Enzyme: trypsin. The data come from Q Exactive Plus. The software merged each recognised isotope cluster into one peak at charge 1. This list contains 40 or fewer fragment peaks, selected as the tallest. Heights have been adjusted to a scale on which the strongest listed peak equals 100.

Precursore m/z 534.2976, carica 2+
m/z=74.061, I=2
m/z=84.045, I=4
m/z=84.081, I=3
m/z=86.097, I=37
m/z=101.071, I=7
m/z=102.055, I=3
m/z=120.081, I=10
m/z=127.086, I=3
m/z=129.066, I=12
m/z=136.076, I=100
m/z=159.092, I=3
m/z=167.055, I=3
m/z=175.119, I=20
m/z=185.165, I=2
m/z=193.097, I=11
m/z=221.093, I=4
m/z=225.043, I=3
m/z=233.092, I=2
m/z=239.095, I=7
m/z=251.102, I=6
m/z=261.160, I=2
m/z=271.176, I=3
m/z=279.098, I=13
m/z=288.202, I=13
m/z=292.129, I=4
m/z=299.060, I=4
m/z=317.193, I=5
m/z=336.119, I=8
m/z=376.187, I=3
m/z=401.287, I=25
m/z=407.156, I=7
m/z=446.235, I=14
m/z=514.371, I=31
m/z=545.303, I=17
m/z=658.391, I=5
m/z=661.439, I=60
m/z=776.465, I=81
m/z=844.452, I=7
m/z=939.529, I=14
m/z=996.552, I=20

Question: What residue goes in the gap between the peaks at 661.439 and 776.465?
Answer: The spacing of 115.026 matches aspartate (D), whose residue mass is 115.027.

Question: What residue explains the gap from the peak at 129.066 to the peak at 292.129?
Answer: Measured gap 163.063 versus residue mass 163.063: a match to tyrosine (Y).

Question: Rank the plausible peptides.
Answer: AGYDFLLLR
Reliability: almost certain

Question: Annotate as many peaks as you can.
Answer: 175.12 y1, 288.20 y2, 401.29 y3, 514.37 y4, 661.44 y5, 776.47 y6, 939.53 y7, 996.55 y8, 129.07 b2, 292.13 b3, 407.16 b4, 271.18 y2-NH3, 101.07 a2, 193.10 int. GY-CO, 221.09 int. GY, 251.10 int. YD-CO, 261.16 int. FL, 279.10 int. YD, 336.12 int. GYD, 376.19 int. DFL, 86.10 imm L/I, 120.08 imm F, 136.08 imm Y